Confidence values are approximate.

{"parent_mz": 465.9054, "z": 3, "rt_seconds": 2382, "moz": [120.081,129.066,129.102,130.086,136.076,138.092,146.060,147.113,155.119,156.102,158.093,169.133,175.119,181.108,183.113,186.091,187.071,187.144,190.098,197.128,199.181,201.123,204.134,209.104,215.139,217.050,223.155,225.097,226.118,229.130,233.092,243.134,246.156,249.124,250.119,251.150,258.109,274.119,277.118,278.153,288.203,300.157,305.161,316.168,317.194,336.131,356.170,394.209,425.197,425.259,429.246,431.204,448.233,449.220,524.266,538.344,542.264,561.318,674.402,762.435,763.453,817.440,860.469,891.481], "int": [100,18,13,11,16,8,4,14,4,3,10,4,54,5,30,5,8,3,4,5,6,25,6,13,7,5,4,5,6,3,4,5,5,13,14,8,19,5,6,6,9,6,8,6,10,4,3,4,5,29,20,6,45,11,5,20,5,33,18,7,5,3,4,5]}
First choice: EVFEESHIHIR
Probability: 99%
Mods: none
Precursor error: +0.1 ppm
Share of listed intensity explained: 34%
Source protein: NAD-capped RNA hydrolase NudC (nudC, B4EYT9)
Location: 176-186
Precursor neutral mass: 1394.694 Da
Order taken from the database: E1-E4, S6-H7
Labelled peaks: 175.119 y1, 288.203 y2, 425.259 y3, 538.344 y4, 762.435 y6, 891.481 y7, 158.093 y1-NH3, 201.123 a2, 120.081 F immonium
Probable second peptide in the scan: AGELIMAAR [z=2] - 129.066 b2, 246.156 y2, 258.109 b3, 317.194 y3, 448.233 y4, 561.318 y5, 674.402 y6, 860.469 y8

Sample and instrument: Species in the dataset: Candida albicans and Proteus mirabilis HI4320. The sample: strain: HI4320; medium: KBM cell culture medium; treatment: none (unconditioned medium); time: 5 h. The peptides come from proteins digested with trypsin. The instrument was Q Exactive HF.